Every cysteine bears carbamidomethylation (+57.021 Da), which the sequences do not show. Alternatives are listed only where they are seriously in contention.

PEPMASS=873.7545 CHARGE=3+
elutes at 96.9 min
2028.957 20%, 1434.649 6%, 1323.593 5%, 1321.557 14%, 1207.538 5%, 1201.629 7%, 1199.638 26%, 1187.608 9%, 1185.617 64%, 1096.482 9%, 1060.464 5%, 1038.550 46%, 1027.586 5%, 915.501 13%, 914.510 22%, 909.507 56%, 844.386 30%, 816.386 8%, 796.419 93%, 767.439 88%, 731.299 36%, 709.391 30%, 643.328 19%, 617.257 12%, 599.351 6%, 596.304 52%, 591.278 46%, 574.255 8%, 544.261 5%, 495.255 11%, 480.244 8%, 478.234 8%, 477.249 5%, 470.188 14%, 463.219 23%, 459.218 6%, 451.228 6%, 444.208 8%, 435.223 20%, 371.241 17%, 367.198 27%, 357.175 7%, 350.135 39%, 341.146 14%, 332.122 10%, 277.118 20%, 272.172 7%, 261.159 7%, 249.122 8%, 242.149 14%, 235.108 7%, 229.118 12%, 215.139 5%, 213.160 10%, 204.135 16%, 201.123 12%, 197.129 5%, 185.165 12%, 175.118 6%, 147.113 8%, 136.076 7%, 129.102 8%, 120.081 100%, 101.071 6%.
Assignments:
- 147.113: y1
- 204.135: y2
- 367.198: y3
- 495.255: y4
- 596.304: y5
- 709.391: y6
- 796.419: y7
- 909.507: y8
- 1038.550: y9
- 1185.617: y10
- 235.108: b2
- 350.135: b3
- 463.219: b4
- 591.278: b5
- 816.386: b7
- 1060.464: b9
- 1207.538: b10
- 1321.557: b11
- 1434.649: b12
- 129.102: y1-H2O
- 477.249: y4-H2O
- 478.234: y4-NH3
- 332.122: b3-H2O
- 574.255: b5-NH3
- 435.223: a4
- 197.129: internal LT-H2O
- 201.123: internal IS
- 215.139: internal LT
- 229.118: internal DL
- 242.149: internal LQ
- 249.122: internal EF-CO
- 261.159: internal IF
- 277.118: internal EF
- 341.146: internal PQD
- 357.175: internal DLQ
- 444.208: internal SDLQ
- 470.188: internal PQDE
- 617.257: internal PQDEF
- 731.299: internal PQDEFN
- 101.071: immonium Q
- 120.081: immonium F
- 136.076: immonium Y
Best match: FSDLQPQDEFNIFEISLTQYGK (confidence 0.99)
Mods: none; Calculated mass: 2618.2540 Da; Error: -4.7 ppm; Source protein: MIP05510p (CG12973, Q9VP43); Residues: 467-488; Organism: Drosophila melanogaster; Observed mass: 2618.242 Da; Residues the ladder does not order: F1-S2, P6-Q7, D8-E9
Likely co-fragmented peptide: IVTDDVPVFM[+15.9949]GLIGDLFPALDVPR [z=3] - y1 175.118, b2 213.160, y2 272.172, y3 371.241, b5 544.261, y5 599.351, b6 643.328, y7 767.439, y8 914.510, y9 1027.586, y11 1199.638

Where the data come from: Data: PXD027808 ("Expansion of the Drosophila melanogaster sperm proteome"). The sample originates from Drosophila melanogaster. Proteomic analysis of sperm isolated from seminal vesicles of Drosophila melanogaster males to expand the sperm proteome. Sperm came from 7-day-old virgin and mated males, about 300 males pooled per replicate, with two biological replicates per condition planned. Experimental condition: strain: w1118; material: sperm from seminal vesicles; time: 7 days old; medium: cornmeal medium. Peptides were produced with trypsin as the protease. The instrument used was Q Exactive.